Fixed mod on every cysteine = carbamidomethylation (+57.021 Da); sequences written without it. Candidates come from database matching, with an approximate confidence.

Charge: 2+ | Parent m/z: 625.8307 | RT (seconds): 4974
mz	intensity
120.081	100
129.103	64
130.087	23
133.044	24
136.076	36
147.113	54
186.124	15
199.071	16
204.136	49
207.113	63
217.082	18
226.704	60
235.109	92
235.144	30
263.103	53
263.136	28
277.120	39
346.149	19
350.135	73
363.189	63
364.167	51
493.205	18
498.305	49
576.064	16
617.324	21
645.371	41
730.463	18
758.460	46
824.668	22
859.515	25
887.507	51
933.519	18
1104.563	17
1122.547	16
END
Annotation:
120.081  immonium F
129.103  y1-H2O
130.087  y1-NH3
133.044  immonium C(cam)
147.113  y1
186.124  y2-H2O
204.136  y2
364.167  y3
493.205  y4
498.305  b4
617.324  p-NH3++
645.371  b5
730.463  a6
758.460  b6
887.507  b7
1104.563  b9
Hits:
* RLIDFLECGK, secure, 99%
Modifications: only the fixed ones; Cleavages seen: 6 of 9; Protein's organism: Homo sapiens; Order taken from the database: R1-D4

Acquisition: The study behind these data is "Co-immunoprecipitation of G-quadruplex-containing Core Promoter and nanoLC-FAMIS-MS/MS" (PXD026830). Organism: Homo sapiens. Sample conditions: strain: HEK293T; material: nuclear extract; extract: pull-down with biotinylated G4-containing core promoter DNA; treatment: TMPyP4; dose: 20 µM. The peptides come from proteins digested with trypsin. Mass spectrometer: Orbitrap Exploris 480. Fragmentation method: HCD.